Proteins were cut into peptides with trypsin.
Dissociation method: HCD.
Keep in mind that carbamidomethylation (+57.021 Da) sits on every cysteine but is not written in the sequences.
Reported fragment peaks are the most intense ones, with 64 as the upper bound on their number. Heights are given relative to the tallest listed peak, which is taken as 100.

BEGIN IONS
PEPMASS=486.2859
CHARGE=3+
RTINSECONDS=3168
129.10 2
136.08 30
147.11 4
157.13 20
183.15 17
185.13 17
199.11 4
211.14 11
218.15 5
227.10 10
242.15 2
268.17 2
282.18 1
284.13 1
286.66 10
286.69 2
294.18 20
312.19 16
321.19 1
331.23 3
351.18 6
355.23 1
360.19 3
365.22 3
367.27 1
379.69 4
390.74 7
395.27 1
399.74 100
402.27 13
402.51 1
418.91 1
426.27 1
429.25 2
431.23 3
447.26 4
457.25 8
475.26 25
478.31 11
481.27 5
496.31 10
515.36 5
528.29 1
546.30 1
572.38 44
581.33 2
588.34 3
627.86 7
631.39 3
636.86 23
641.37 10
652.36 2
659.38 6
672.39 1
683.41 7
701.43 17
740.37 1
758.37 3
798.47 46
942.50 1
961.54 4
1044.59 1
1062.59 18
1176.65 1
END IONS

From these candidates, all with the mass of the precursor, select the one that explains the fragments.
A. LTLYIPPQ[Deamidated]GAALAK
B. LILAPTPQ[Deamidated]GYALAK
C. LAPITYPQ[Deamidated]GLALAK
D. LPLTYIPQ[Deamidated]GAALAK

C

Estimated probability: 0.99
Labelled peaks: y1-H2O = 129.10, immonium Y = 136.08, y1 = 147.11, a2 = 157.13, int(PI-CO) = 183.15, b2 = 185.13, int(PQ[Deamidated]-CO) = 199.11, int(PI) = 211.14, y2 = 218.15, int(PQ[Deamidated]) = 227.10, int(GLA) = 242.15, b3 = 282.18, int(PQ[Deamidated]G) = 284.13, y6 2+ = 286.69, int(PIT-H2O) = 294.18, int(PIT) = 312.19, y3 = 331.23, int(GLAL) = 355.23, a4 = 367.27, b4 = 395.27, y8 2+ = 399.74, y4 = 402.27, int(PITY) = 475.26, b5-H2O = 478.31, y9 2+ = 481.27, b5 = 496.31, y5 = 515.36, y6 = 572.38, int(PQ[Deamidated]GLAL) = 581.33, y11 2+ = 588.34, y12-H2O 2+ = 627.86, a6 = 631.39, y12 2+ = 636.86, b6-H2O = 641.37, b6 = 659.38, y13 2+ = 672.39, y7 = 701.43, y8 = 798.47, b9 = 942.50, y9 = 961.54, y10 = 1062.59